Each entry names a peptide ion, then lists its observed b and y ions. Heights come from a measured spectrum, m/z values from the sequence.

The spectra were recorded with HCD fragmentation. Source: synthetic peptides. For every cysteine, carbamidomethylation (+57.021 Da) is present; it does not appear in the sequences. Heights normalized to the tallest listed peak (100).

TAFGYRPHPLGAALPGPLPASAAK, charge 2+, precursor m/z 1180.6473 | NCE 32
```
147.113 : 4.00 "y1"
218.150 : 7.00 "y2"
289.187 : 8.00 "y3"
376.219 : 17.00 "y4"
447.256 : 2.00 "y5"
544.309 : 100.00 "y6"
634.830 : 8.00 "b12 2+"
657.393 : 2.00 "y7"
670.349 : 21.00 "b13 2+"
696.346 : 17.00 "b6"
726.891 : 21.00 "b14 2+"
754.446 : 12.00 "y8"
775.417 : 3.00 "b15 2+"
803.928 : 13.00 "b16 2+"
811.467 : 8.00 "y9"
852.454 : 2.00 "b17 2+"
908.520 : 89.99 "y10"
908.996 : 21.00 "b18 2+"
911.028 : 1.00 "y19 2+"
930.458 : 24.00 "b8"
957.523 : 2.00 "b19 2+"
993.041 : 8.00 "b20 2+"
1021.071 : 3.00 "y21 2+"
1021.604 : 11.00 "y11"
1036.557 : 6.00 "b21 2+"
1072.076 : 9.00 "b22 2+"
1092.641 : 4.00 "y12"
1094.605 : 3.00 "y22 2+"
1107.595 : 12.00 "b23 2+"
1140.595 : 7.00 "b10"
1163.678 : 2.00 "y13"
1197.616 : 4.00 "b11"
1220.700 : 4.00 "y14"
1268.653 : 6.00 "b12"
1339.691 : 13.00 "b13"
1430.837 : 7.00 "y16"
1452.775 : 79.98 "b14"
1549.827 : 3.00 "b15"
1606.849 : 7.00 "b16"
1664.948 : 3.00 "y18"
1816.986 : 22.00 "b18"
1985.076 : 2.00 "b20"
```

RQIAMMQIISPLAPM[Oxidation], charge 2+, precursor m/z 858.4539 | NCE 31
```
166.053 : 8.00 "y1"
263.106 : 100.00 "y2"
334.143 : 11.00 "y3"
430.217 : 1.00 "b7 2+"
486.760 : 4.00 "b8 2+"
543.302 : 2.00 "b9 2+"
544.280 : 7.00 "y5"
586.818 : 3.00 "b10 2+"
600.329 : 2.00 "b5"
631.312 : 4.00 "y6"
635.344 : 2.00 "b11 2+"
731.369 : 2.00 "b6"
859.428 : 5.00 "b7"
972.512 : 6.00 "b8"
1085.596 : 10.00 "b9"
1172.628 : 15.00 "b10"
1382.765 : 5.00 "b12"
1453.802 : 35.01 "b13"
```

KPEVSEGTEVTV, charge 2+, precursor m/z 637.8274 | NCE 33
```
118.086 : 18.01 "y1"
219.134 : 100.00 "y2"
226.155 : 11.00 "b2"
318.202 : 2.00 "y3"
355.198 : 3.00 "b3"
414.709 : 3.00 "b8 2+"
454.266 : 12.00 "b4"
479.230 : 7.00 "b9 2+"
528.764 : 2.00 "b10 2+"
541.298 : 4.00 "b5"
579.288 : 14.00 "b11 2+"
670.341 : 8.00 "b6"
727.362 : 7.00 "b7"
828.410 : 12.00 "b8"
957.452 : 54.98 "b9"
1056.521 : 28.00 "b10"
1157.568 : 3.00 "b11"
```

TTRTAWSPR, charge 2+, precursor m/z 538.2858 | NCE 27
```
175.119 : 48.00 "y1"
203.103 : 20.00 "b2"
272.172 : 27.00 "y2"
359.204 : 60.01 "y3"
545.283 : 33.01 "y4"
616.320 : 31.01 "y5"
717.368 : 100.00 "y6"
804.400 : 85.99 "b7"
901.453 : 18.99 "b8"
```

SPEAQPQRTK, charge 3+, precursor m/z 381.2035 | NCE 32
```
147.113 : 10.00 "y1"
185.092 : 13.00 "b2"
248.160 : 4.00 "y2"
314.135 : 6.00 "b3"
315.190 : 25.00 "y5 2+"
379.219 : 2.00 "y6 2+"
385.172 : 5.00 "b4"
404.262 : 13.00 "y3"
414.738 : 5.00 "y7 2+"
479.259 : 12.00 "y8 2+"
527.786 : 4.00 "y9 2+"
532.320 : 13.00 "y4"
629.373 : 100.00 "y5"
757.432 : 6.00 "y6"
828.469 : 10.00 "y7"
957.511 : 5.00 "y8"
```

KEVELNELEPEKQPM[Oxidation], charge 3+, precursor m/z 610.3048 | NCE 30
```
166.053 : 4.00 "y1"
258.145 : 4.00 "b2"
263.106 : 37.01 "y2"
357.213 : 6.00 "b3"
373.181 : 100.00 "y6 2+"
391.165 : 3.00 "y3"
421.716 : 16.00 "b7 2+"
478.258 : 2.00 "b8 2+"
486.256 : 14.00 "b4"
519.260 : 14.00 "y4"
591.306 : 2.00 "b10 2+"
599.340 : 22.00 "b5"
648.302 : 9.00 "y5"
713.383 : 16.00 "b6"
745.355 : 97.02 "y6"
783.904 : 7.00 "b13 2+"
842.425 : 75.98 "b7"
874.398 : 12.00 "y7"
955.509 : 25.00 "b8"
987.482 : 2.00 "y8"
1084.552 : 18.01 "b9"
```

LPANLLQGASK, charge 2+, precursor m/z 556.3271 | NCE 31
```
147.113 : 3.00 "y1"
211.144 : 10.00 "b2"
234.145 : 6.00 "y2"
282.181 : 4.00 "b3"
362.203 : 8.00 "y4"
396.224 : 8.00 "b4"
490.262 : 9.00 "y5"
499.785 : 100.00 "y10 2+"
509.308 : 5.00 "b5"
603.346 : 18.01 "y6"
716.430 : 8.00 "y7"
830.473 : 17.00 "y8"
901.510 : 26.00 "y9"
998.563 : 11.00 "y10"
```

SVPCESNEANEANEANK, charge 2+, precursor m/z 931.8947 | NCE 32
```
147.113 : 6.00 "y1"
187.108 : 4.00 "b2"
261.156 : 17.00 "y2"
332.193 : 14.00 "y3"
461.235 : 8.00 "y4"
575.278 : 14.00 "y5"
646.315 : 15.00 "y6"
775.358 : 10.00 "y7"
790.318 : 5.00 "y14 2+"
838.844 : 100.00 "y15 2+"
889.401 : 17.00 "y8"
960.438 : 22.00 "y9"
1089.481 : 9.00 "y10"
1203.524 : 9.00 "y11"
1290.556 : 16.00 "y12"
1419.598 : 15.00 "y13"
1531.597 : 2.00 "b14"
1579.629 : 5.00 "y14"
1676.682 : 6.00 "y15"
```

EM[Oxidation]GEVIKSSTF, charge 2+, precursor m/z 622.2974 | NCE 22
```
166.086 : 56.98 "y1"
267.134 : 36.01 "y2"
277.085 : 29.00 "b2"
334.107 : 4.00 "b3"
354.166 : 4.00 "y3"
441.198 : 7.00 "y4"
463.149 : 13.00 "b4"
484.258 : 3.00 "y9 2+"
539.758 : 11.00 "b10 2+"
557.776 : 7.00 "y10 2+"
562.218 : 13.00 "b5"
569.293 : 99.02 "y5"
675.302 : 17.00 "b6"
682.377 : 100.00 "y6"
781.445 : 74.02 "y7"
803.397 : 4.00 "b7"
890.429 : 2.00 "b8"
910.488 : 8.00 "y8"
967.509 : 85.01 "y9"
977.461 : 11.00 "b9"
1078.509 : 10.00 "b10"
```

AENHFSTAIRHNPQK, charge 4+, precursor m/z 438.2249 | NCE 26
```
147.113 : 18.88 "y1"
201.087 : 18.88 "b2"
300.132 : 2.22 "b5 2+"
355.537 : 2.22 "y9 3+"
372.224 : 20.00 "y3"
390.217 : 2.22 "y6 2+"
422.211 : 2.22 "b11 3+"
446.759 : 12.22 "y7 2+"
452.189 : 8.89 "b4"
460.225 : 6.67 "b12 3+"
479.257 : 26.66 "y12 3+"
482.278 : 27.78 "y8 2+"
492.576 : 2.22 "b13 3+"
517.271 : 100.00 "y13 3+"
532.802 : 34.45 "y9 2+"
560.285 : 57.76 "y14 3+"
564.283 : 2.22 "b10 2+"
576.318 : 39.99 "y10 2+"
599.257 : 3.33 "b5"
632.813 : 3.33 "b11 2+"
649.852 : 44.43 "y11 2+"
689.834 : 3.33 "b12 2+"
718.381 : 7.78 "y12 2+"
```

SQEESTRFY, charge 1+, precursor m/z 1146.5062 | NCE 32
```
216.098 : 66.02 "b2"
345.140 : 49.00 "b3"
474.183 : 34.01 "b4"
485.251 : 14.00 "y3"
586.298 : 13.00 "y4"
673.330 : 100.00 "y5"
802.373 : 96.00 "y6"
818.364 : 87.01 "b7"
965.432 : 24.00 "b8"
```

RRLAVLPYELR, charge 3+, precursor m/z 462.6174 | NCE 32
```
157.108 : 9.00 "b2 2+"
175.119 : 60.01 "y1"
249.169 : 7.00 "b4 2+"
288.203 : 79.00 "y2"
298.703 : 13.00 "b5 2+"
339.184 : 23.00 "y5 2+"
355.245 : 26.00 "b6 2+"
403.772 : 14.00 "b7 2+"
417.246 : 8.00 "y3"
485.303 : 20.00 "b8 2+"
497.331 : 3.00 "b4"
549.825 : 95.02 "b9 2+"
596.399 : 7.00 "b5"
606.367 : 10.00 "b10 2+"
615.372 : 10.00 "y10 2+"
677.362 : 100.00 "y5"
709.483 : 4.00 "b6"
790.446 : 10.00 "y6"
960.551 : 3.00 "y8"
```